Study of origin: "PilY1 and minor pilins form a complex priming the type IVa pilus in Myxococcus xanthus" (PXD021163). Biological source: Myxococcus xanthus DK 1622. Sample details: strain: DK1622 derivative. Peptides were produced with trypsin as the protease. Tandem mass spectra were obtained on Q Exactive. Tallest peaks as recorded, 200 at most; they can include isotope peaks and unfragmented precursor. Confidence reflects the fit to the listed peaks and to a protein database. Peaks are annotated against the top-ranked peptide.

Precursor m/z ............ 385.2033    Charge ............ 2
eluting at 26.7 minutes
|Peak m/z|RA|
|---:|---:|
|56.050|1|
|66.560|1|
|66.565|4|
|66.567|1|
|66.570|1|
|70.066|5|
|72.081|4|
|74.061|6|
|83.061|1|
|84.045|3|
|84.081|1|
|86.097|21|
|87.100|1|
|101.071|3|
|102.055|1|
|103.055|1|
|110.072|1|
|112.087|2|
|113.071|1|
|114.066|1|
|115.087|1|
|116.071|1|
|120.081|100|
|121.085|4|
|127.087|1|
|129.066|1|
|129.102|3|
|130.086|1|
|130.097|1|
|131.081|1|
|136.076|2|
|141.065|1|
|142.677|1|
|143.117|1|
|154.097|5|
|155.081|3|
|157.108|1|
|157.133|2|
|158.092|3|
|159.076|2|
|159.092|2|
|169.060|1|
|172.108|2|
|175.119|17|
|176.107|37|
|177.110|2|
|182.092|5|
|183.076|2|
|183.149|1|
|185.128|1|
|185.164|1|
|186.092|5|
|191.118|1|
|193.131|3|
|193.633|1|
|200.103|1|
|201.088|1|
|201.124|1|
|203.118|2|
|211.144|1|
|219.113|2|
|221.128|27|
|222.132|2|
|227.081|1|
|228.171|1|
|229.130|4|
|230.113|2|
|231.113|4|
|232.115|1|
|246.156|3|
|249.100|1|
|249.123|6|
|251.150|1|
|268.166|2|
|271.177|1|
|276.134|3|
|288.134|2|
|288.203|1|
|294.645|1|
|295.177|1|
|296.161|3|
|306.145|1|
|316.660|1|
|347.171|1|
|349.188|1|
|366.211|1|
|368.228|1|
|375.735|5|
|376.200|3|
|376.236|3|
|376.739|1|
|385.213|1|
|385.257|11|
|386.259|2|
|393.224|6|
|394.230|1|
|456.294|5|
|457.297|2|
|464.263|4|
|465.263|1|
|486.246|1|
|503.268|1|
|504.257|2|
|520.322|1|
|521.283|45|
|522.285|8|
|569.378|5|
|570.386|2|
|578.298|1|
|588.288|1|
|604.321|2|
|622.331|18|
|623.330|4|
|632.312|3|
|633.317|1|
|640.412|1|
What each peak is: 175.119 = y1 | 246.156 = y2 | 393.224 = y3 | 464.263 = y4 | 521.283 = y5 | 622.331 = y6 | 249.123 = b2 | 306.145 = b3 | 157.108 = y1-18 | 158.092 = y1-17 | 229.130 = y2-17 | 504.257 = y5-17 | 604.321 = y6-18 | 231.113 = b2-18 | 288.134 = b3-18 | 221.128 = a2 | 376.200 = precursor-18(2+) | 101.071 = int. GA-28 | 129.066 = int. GA | 131.081 = int. TG-28 | 141.065 = int. TG-18 | 159.076 = int. TG | 191.118 = int. AF-28 | 219.113 = int. AF | 230.113 = int. TGA | 276.134 = int. GAF | 347.171 = int. GAFA | 74.061 = immonium T | 112.087 = immonium R-17 | 120.081 = immonium F | 121.085 = immonium F 13C | 222.132 = a2 13C | 232.115 = b2-18 13C | 394.230 = y3 13C | 465.263 = y4 13C | 522.285 = y5 13C | 623.330 = y6 13C
Proposed sequence: FTGAFAR
Probability: 0.99
Modifications: none; Theoretical neutral mass: 768.3919 Da; Error: +0.2 ppm; Intensity explained: 61%; Bond coverage: 6 of 6; Protein: Ferritin (MXAN_5416, Q1D1B0); Location: 118-124; Species: Myxococcus xanthus; Order not shown by the fragments: none